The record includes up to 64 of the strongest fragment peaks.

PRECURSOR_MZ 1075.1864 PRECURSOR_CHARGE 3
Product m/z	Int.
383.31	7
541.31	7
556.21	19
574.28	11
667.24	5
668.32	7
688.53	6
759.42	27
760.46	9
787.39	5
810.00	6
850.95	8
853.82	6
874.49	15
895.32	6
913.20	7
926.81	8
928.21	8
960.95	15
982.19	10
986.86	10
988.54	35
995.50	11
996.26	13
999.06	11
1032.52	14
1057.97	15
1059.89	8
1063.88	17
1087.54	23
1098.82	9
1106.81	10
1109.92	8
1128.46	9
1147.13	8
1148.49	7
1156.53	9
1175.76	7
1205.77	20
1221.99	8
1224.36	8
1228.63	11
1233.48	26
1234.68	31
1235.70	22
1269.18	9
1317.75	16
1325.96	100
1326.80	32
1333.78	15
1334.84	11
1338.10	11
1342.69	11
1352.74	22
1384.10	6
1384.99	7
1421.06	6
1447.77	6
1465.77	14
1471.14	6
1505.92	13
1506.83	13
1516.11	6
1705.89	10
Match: ESKNDPELGKYWASLGDVFVNDAFGTAHR
Conf.: 0.99
Alternatives: none in contention
Calculated mass: 3222.5370 Da
Precursor error: +0.1 ppm
Bond coverage: 18 of 28
Source protein: Phosphoglycerate kinase (pgk, A6QF82)
Organism: Staphylococcus aureus
Observed mass: 3222.537 Da
Residues whose order the peaks leave open: S2-D5, P6-L8, G9-K10, G16-D17, G25-T26, A27-R29
Fragment ions: [(1325.96, "y24²⁺"), (988.54, "y9"), (1234.68, "y11"), (759.42, "y7"), (1233.48, "b22²⁺"), (1087.54, "y10"), (1235.70, "y11 M+1"), (556.21, "b5-H2O"), (1063.88, "y19²⁺"), (874.49, "y8"), (1333.78, "y12"), (1032.52, "y28³⁺"), (1506.83, "y14 M+1"), (1505.92, "y14"), (574.28, "b5"), (995.50, "b18²⁺"), (1334.84, "y12 M+1"), (1705.89, "y16"), (982.19, "y18²⁺"), (1156.53, "y21²⁺"), (760.46, "y7 M+1"), (1224.36, "b22-H2O²⁺"), (850.95, "b15-H2O²⁺"), (1147.13, "y21-H2O²⁺"), (1175.76, "b21²⁺"), (541.31, "y5"), (383.31, "y3"), (853.82, "y16²⁺"), (810.00, "y15²⁺"), (688.53, "y6"), (1447.77, "b12")]

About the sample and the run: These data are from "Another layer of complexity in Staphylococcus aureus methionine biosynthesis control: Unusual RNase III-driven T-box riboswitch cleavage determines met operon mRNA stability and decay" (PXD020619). Source organism: Staphylococcus aureus subsp. aureus str. Newman. Conditions of this sample: strain: Newman; material: cells; medium: chemically defined medium without methionine; treatment: methionine addition after methionine deprivation; dose: 10 mM methionine. Digestion of the proteins employed trypsin. Expect fragment mass errors of up to 0.5 m/z.